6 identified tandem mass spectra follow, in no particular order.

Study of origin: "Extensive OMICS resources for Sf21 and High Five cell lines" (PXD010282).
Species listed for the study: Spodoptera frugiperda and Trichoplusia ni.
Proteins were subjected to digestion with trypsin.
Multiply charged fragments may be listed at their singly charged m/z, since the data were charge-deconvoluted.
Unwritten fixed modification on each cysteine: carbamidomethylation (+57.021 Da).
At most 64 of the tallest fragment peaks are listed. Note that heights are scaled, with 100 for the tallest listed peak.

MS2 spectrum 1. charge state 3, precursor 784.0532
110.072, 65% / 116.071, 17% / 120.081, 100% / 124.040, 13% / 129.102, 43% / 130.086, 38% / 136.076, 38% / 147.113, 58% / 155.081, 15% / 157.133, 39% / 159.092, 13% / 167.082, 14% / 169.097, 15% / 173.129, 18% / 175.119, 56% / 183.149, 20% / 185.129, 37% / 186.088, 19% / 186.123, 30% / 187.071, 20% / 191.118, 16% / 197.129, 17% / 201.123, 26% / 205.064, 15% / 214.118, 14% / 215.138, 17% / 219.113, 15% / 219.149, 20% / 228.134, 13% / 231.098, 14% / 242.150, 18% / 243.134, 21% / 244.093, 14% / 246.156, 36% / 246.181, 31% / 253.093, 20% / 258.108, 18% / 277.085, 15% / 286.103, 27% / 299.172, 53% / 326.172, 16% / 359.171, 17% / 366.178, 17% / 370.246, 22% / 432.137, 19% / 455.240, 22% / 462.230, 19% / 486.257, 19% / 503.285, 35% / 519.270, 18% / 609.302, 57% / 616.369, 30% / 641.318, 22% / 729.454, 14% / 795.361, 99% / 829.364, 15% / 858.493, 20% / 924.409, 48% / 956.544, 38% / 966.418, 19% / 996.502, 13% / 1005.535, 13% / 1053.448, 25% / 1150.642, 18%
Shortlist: {"LANVSDNDLEATTM(ox)EIIQEVK picked at isotope +1": 0.98}
Labelled peaks:
110.072, 65% [unknown] / 116.071, 17% [unknown] / 120.081, 100% [unknown] / 124.040, 13% [unknown] / 129.102, 43% [y1-H2O] / 130.086, 38% [y1-NH3] / 136.076, 38% [unknown] / 147.113, 58% [y1] / 155.081, 15% [unknown] / 157.133, 39% [a2] / 159.092, 13% [unknown] / 167.082, 14% [unknown] / 169.097, 15% [unknown] / 173.129, 18% [unknown] / 175.119, 56% [unknown] / 183.149, 20% [unknown] / 185.129, 37% [b2] / 186.088, 19% [unknown] / 186.123, 30% [unknown] / 187.071, 20% [unknown] / 191.118, 16% [unknown] / 197.129, 17% [unknown] / 201.123, 26% [unknown] / 205.064, 15% [unknown] / 214.118, 14% [unknown] / 215.138, 17% [unknown] / 219.113, 15% [unknown] / 219.149, 20% [unknown] / 228.134, 13% [unknown] / 231.098, 14% [unknown] / 242.150, 18% [unknown] / 243.134, 21% [unknown] / 244.093, 14% [unknown] / 246.156, 36% [unknown] / 246.181, 31% [y2] / 253.093, 20% [unknown] / 258.108, 18% [unknown] / 277.085, 15% [unknown] / 286.103, 27% [unknown] / 299.172, 53% [b3] / 326.172, 16% [unknown] / 359.171, 17% [unknown] / 366.178, 17% [unknown] / 370.246, 22% [unknown] / 432.137, 19% [SDND internal] / 455.240, 22% [unknown] / 462.230, 19% [unknown] / 486.257, 19% [y4-NH3] / 503.285, 35% [y4] / 519.270, 18% [unknown] / 609.302, 57% [unknown] / 616.369, 30% [y5] / 641.318, 22% [unknown] / 729.454, 14% [y6] / 795.361, 99% [unknown] / 829.364, 15% [b8] / 858.493, 20% [y7] / 924.409, 48% [unknown] / 956.544, 38% [unknown] / 966.418, 19% [unknown] / 996.502, 13% [unknown] / 1005.535, 13% [y8] / 1053.448, 25% [unknown] / 1150.642, 18% [unknown]

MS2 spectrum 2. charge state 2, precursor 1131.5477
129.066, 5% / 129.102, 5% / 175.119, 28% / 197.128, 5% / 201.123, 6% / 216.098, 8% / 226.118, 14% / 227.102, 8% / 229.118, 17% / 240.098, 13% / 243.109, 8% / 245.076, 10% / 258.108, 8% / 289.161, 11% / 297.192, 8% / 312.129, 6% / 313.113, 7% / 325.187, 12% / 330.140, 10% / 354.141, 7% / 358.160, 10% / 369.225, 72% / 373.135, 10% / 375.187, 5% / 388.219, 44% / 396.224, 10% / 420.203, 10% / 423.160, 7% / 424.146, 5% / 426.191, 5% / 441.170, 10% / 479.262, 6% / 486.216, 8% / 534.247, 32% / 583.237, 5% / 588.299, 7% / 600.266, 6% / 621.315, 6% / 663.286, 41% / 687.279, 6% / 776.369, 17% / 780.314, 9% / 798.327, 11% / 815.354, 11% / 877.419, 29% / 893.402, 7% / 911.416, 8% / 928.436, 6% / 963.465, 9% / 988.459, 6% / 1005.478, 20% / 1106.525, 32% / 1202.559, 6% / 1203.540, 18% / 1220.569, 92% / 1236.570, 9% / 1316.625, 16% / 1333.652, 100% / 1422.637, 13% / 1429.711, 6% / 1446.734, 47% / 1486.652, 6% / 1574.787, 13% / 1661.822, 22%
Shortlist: {"LDEQNSQIINTQTIENMNR picked at isotope +1": 0.99}
Labelled peaks:
129.066, 5% [unknown] / 129.102, 5% [unknown] / 175.119, 28% [y1] / 197.128, 5% [unknown] / 201.123, 6% [a2] / 216.098, 8% [SQ internal] / 226.118, 14% [unknown] / 227.102, 8% [unknown] / 229.118, 17% [b2] / 240.098, 13% [EQ-H2O internal] / 243.109, 8% [QN internal] / 245.076, 10% [DE internal] / 258.108, 8% [EQ internal] / 289.161, 11% [y2] / 297.192, 8% [unknown] / 312.129, 6% [QNS-H2O internal] / 313.113, 7% [unknown] / 325.187, 12% [unknown] / 330.140, 10% [QNS internal] / 354.141, 7% [unknown] / 358.160, 10% [b3] / 369.225, 72% [unknown] / 373.135, 10% [DEQ internal] / 375.187, 5% [unknown] / 388.219, 44% [unknown] / 396.224, 10% [unknown] / 420.203, 10% [y3] / 423.160, 7% [unknown] / 424.146, 5% [unknown] / 426.191, 5% [unknown] / 441.170, 10% [unknown] / 479.262, 6% [unknown] / 486.216, 8% [b4] / 534.247, 32% [y4] / 583.237, 5% [b5-NH3] / 588.299, 7% [unknown] / 600.266, 6% [b5] / 621.315, 6% [unknown] / 663.286, 41% [y5] / 687.279, 6% [unknown] / 776.369, 17% [y6] / 780.314, 9% [unknown] / 798.327, 11% [b7-NH3] / 815.354, 11% [b7] / 877.419, 29% [y7] / 893.402, 7% [unknown] / 911.416, 8% [b8-NH3] / 928.436, 6% [b8] / 963.465, 9% [unknown] / 988.459, 6% [y8-NH3] / 1005.478, 20% [y8] / 1106.525, 32% [y9] / 1202.559, 6% [y10-H2O] / 1203.540, 18% [y10-NH3] / 1220.569, 92% [y10] / 1236.570, 9% [unknown] / 1316.625, 16% [y11-NH3] / 1333.652, 100% [y11] / 1422.637, 13% [unknown] / 1429.711, 6% [y12-NH3] / 1446.734, 47% [y12] / 1486.652, 6% [unknown] / 1574.787, 13% [y13] / 1661.822, 22% [y14]

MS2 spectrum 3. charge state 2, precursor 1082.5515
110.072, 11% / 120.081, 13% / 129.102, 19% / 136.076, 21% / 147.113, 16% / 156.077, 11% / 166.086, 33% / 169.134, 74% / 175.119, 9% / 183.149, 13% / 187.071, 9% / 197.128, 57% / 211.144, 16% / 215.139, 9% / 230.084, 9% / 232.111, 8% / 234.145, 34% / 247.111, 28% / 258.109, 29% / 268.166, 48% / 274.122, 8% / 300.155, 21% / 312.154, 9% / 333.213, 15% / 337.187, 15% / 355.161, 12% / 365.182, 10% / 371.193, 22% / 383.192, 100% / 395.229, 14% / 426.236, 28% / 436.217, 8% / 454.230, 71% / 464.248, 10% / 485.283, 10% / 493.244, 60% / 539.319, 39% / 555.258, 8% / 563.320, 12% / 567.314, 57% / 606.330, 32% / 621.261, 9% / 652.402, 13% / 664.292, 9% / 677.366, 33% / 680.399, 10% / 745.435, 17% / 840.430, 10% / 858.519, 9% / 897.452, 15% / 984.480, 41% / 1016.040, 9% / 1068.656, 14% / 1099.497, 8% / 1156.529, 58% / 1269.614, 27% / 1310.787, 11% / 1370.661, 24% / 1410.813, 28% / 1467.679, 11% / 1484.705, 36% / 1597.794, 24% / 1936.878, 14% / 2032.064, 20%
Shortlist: {"PVADALLNTLGDSGYALCVSK": 0.99}
Labelled peaks:
110.072, 11% [unknown] / 120.081, 13% [unknown] / 129.102, 19% [y1-H2O] / 136.076, 21% [immonium Y] / 147.113, 16% [y1] / 156.077, 11% [unknown] / 166.086, 33% [unknown] / 169.134, 74% [a2] / 175.119, 9% [unknown] / 183.149, 13% [unknown] / 187.071, 9% [AD internal] / 197.128, 57% [b2] / 211.144, 16% [unknown] / 215.139, 9% [TL internal] / 230.084, 9% [unknown] / 232.111, 8% [unknown] / 234.145, 34% [y2] / 247.111, 28% [unknown] / 258.109, 29% [ADA internal] / 268.166, 48% [b3] / 274.122, 8% [LC internal] / 300.155, 21% [DAL internal] / 312.154, 9% [unknown] / 333.213, 15% [y3] / 337.187, 15% [unknown] / 355.161, 12% [unknown] / 365.182, 10% [b4-H2O] / 371.193, 22% [ADAL internal] / 383.192, 100% [b4] / 395.229, 14% [unknown] / 426.236, 28% [a5] / 436.217, 8% [b5-H2O] / 454.230, 71% [b5] / 464.248, 10% [unknown] / 485.283, 10% [unknown] / 493.244, 60% [y4] / 539.319, 39% [a6] / 555.258, 8% [unknown] / 563.320, 12% [unknown] / 567.314, 57% [b6] / 606.330, 32% [y5] / 621.261, 9% [unknown] / 652.402, 13% [a7] / 664.292, 9% [unknown] / 677.366, 33% [y6] / 680.399, 10% [b7] / 745.435, 17% [unknown] / 840.430, 10% [y7] / 858.519, 9% [unknown] / 897.452, 15% [y8] / 984.480, 41% [y9] / 1016.040, 9% [unknown] / 1068.656, 14% [unknown] / 1099.497, 8% [unknown] / 1156.529, 58% [y11] / 1269.614, 27% [y12] / 1310.787, 11% [unknown] / 1370.661, 24% [y13] / 1410.813, 28% [unknown] / 1467.679, 11% [y14-NH3] / 1484.705, 36% [y14] / 1597.794, 24% [y15] / 1936.878, 14% [unknown] / 2032.064, 20% [unknown]

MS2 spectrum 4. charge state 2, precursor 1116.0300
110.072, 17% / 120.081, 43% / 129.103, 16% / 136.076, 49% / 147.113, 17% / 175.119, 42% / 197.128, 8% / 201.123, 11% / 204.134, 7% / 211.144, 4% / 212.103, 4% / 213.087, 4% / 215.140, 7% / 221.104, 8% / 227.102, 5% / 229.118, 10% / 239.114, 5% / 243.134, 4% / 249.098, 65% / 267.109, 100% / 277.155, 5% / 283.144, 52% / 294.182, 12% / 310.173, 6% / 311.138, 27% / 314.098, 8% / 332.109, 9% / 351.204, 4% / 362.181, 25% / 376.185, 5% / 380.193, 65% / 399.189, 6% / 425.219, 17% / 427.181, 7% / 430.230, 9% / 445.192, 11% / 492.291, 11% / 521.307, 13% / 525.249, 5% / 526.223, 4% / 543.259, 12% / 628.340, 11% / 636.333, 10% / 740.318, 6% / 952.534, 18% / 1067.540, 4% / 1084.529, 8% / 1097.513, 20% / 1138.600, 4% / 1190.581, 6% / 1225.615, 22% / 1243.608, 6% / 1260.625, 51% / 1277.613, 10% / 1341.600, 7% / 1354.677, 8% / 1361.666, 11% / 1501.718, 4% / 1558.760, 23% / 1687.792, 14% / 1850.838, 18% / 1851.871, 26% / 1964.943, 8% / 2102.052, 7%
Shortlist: {"EHIYEGFESADEAFIGLFR picked at isotope +1": 0.99}
Labelled peaks:
110.072, 17% [immonium H] / 120.081, 43% [immonium F] / 129.103, 16% [unknown] / 136.076, 49% [immonium Y] / 147.113, 17% [unknown] / 175.119, 42% [y1] / 197.128, 8% [unknown] / 201.123, 11% [unknown] / 204.134, 7% [unknown] / 211.144, 4% [unknown] / 212.103, 4% [unknown] / 213.087, 4% [unknown] / 215.140, 7% [unknown] / 221.104, 8% [unknown] / 227.102, 5% [unknown] / 229.118, 10% [unknown] / 239.114, 5% [a2] / 243.134, 4% [unknown] / 249.098, 65% [b2-H2O] / 267.109, 100% [b2] / 277.155, 5% [IY internal] / 283.144, 52% [unknown] / 294.182, 12% [unknown] / 310.173, 6% [unknown] / 311.138, 27% [unknown] / 314.098, 8% [unknown] / 332.109, 9% [unknown] / 351.204, 4% [unknown] / 362.181, 25% [b3-H2O] / 376.185, 5% [unknown] / 380.193, 65% [b3] / 399.189, 6% [unknown] / 425.219, 17% [unknown] / 427.181, 7% [unknown] / 430.230, 9% [unknown] / 445.192, 11% [unknown] / 492.291, 11% [y4] / 521.307, 13% [unknown] / 525.249, 5% [b4-H2O] / 526.223, 4% [unknown] / 543.259, 12% [b4] / 628.340, 11% [unknown] / 636.333, 10% [unknown] / 740.318, 6% [unknown] / 952.534, 18% [y8] / 1067.540, 4% [y9] / 1084.529, 8% [unknown] / 1097.513, 20% [unknown] / 1138.600, 4% [y10] / 1190.581, 6% [unknown] / 1225.615, 22% [y11] / 1243.608, 6% [unknown] / 1260.625, 51% [unknown] / 1277.613, 10% [unknown] / 1341.600, 7% [unknown] / 1354.677, 8% [y12] / 1361.666, 11% [unknown] / 1501.718, 4% [y13] / 1558.760, 23% [y14] / 1687.792, 14% [y15] / 1850.838, 18% [y16] / 1851.871, 26% [unknown] / 1964.943, 8% [unknown] / 2102.052, 7% [unknown]

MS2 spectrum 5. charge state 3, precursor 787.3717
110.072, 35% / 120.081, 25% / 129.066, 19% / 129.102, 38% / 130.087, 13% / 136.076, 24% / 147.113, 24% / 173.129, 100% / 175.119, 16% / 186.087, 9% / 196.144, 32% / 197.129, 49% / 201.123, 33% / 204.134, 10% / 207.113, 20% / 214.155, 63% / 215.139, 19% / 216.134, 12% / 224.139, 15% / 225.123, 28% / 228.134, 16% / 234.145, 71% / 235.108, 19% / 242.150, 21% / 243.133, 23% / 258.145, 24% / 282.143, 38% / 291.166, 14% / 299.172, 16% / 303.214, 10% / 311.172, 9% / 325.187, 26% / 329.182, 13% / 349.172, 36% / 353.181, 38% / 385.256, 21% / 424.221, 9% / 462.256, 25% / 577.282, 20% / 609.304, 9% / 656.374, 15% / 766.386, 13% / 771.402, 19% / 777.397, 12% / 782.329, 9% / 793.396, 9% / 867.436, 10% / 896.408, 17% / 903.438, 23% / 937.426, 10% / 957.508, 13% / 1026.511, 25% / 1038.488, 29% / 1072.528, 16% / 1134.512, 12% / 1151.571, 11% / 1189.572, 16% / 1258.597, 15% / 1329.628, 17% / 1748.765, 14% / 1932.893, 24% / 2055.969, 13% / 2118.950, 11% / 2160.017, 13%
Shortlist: {"QLGAANAASHLQNM(ox)CSLDIDSK": 0.90}
Labelled peaks:
110.072, 35% [immonium H] / 120.081, 25% [unknown] / 129.066, 19% [unknown] / 129.102, 38% [y1-H2O] / 130.087, 13% [y1-NH3] / 136.076, 24% [unknown] / 147.113, 24% [y1] / 173.129, 100% [unknown] / 175.119, 16% [unknown] / 186.087, 9% [unknown] / 196.144, 32% [unknown] / 197.129, 49% [unknown] / 201.123, 33% [unknown] / 204.134, 10% [unknown] / 207.113, 20% [unknown] / 214.155, 63% [a2] / 215.139, 19% [unknown] / 216.134, 12% [y2-H2O] / 224.139, 15% [b2-H2O] / 225.123, 28% [b2-NH3] / 228.134, 16% [unknown] / 234.145, 71% [y2] / 235.108, 19% [unknown] / 242.150, 21% [b2] / 243.133, 23% [unknown] / 258.145, 24% [unknown] / 282.143, 38% [b3-NH3] / 291.166, 14% [unknown] / 299.172, 16% [b3] / 303.214, 10% [unknown] / 311.172, 9% [unknown] / 325.187, 26% [unknown] / 329.182, 13% [unknown] / 349.172, 36% [y3] / 353.181, 38% [b4-NH3] / 385.256, 21% [unknown] / 424.221, 9% [b5-NH3] / 462.256, 25% [y4] / 577.282, 20% [y5] / 609.304, 9% [b7-NH3] / 656.374, 15% [unknown] / 766.386, 13% [b9-H2O] / 771.402, 19% [unknown] / 777.397, 12% [y7] / 782.329, 9% [unknown] / 793.396, 9% [unknown] / 867.436, 10% [unknown] / 896.408, 17% [unknown] / 903.438, 23% [b10-H2O] / 937.426, 10% [y8] / 957.508, 13% [unknown] / 1026.511, 25% [unknown] / 1038.488, 29% [unknown] / 1072.528, 16% [unknown] / 1134.512, 12% [y10-CH4SO] / 1151.571, 11% [unknown] / 1189.572, 16% [unknown] / 1258.597, 15% [unknown] / 1329.628, 17% [unknown] / 1748.765, 14% [unknown] / 1932.893, 24% [unknown] / 2055.969, 13% [unknown] / 2118.950, 11% [y20] / 2160.017, 13% [unknown]

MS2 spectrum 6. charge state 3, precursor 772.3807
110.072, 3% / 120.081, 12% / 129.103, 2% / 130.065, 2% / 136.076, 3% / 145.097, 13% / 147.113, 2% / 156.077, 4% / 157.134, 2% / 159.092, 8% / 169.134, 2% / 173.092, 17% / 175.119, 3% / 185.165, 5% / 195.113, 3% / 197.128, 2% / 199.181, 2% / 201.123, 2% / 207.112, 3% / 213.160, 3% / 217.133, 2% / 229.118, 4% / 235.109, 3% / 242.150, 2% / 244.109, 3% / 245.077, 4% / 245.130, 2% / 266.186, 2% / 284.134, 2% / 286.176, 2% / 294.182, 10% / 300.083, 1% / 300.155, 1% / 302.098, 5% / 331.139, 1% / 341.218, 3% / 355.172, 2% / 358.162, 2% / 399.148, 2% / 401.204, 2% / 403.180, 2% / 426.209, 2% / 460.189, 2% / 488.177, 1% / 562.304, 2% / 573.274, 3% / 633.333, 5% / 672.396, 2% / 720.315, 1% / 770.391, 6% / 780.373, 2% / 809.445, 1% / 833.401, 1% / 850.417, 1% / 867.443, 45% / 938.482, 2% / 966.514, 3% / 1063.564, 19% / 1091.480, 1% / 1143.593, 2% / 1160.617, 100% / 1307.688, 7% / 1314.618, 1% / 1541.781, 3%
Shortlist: {"TAIDEGWSFFPPVPHATQSAR picked at isotope +1": 0.99}
Labelled peaks:
110.072, 3% [immonium H] / 120.081, 12% [immonium F] / 129.103, 2% [unknown] / 130.065, 2% [unknown] / 136.076, 3% [unknown] / 145.097, 13% [a2] / 147.113, 2% [unknown] / 156.077, 4% [unknown] / 157.134, 2% [unknown] / 159.092, 8% [immonium W] / 169.134, 2% [PV-CO internal] / 173.092, 17% [b2] / 175.119, 3% [y1] / 185.165, 5% [unknown] / 195.113, 3% [PP internal] / 197.128, 2% [PV internal] / 199.181, 2% [unknown] / 201.123, 2% [ID-CO internal] / 207.112, 3% [SF-CO internal] / 213.160, 3% [unknown] / 217.133, 2% [FP-CO internal] / 229.118, 4% [ID internal] / 235.109, 3% [SF internal] / 242.150, 2% [unknown] / 244.109, 3% [GW internal] / 245.077, 4% [DE internal] / 245.130, 2% [FP internal] / 266.186, 2% [unknown] / 284.134, 2% [unknown] / 286.176, 2% [b3] / 294.182, 10% [PPV internal] / 300.083, 1% [unknown] / 300.155, 1% [AID internal] / 302.098, 5% [DEG internal] / 331.139, 1% [GWS internal] / 341.218, 3% [unknown] / 355.172, 2% [unknown] / 358.162, 2% [IDE internal] / 399.148, 2% [unknown] / 401.204, 2% [b4] / 403.180, 2% [unknown] / 426.209, 2% [unknown] / 460.189, 2% [unknown] / 488.177, 1% [DEGW internal] / 562.304, 2% [unknown] / 573.274, 3% [unknown] / 633.333, 5% [y6] / 672.396, 2% [unknown] / 720.315, 1% [unknown] / 770.391, 6% [y7] / 780.373, 2% [unknown] / 809.445, 1% [unknown] / 833.401, 1% [unknown] / 850.417, 1% [y8-NH3] / 867.443, 45% [y8] / 938.482, 2% [unknown] / 966.514, 3% [y9] / 1063.564, 19% [y10] / 1091.480, 1% [unknown] / 1143.593, 2% [y11-NH3] / 1160.617, 100% [y11] / 1307.688, 7% [y12] / 1314.618, 1% [unknown] / 1541.781, 3% [y14]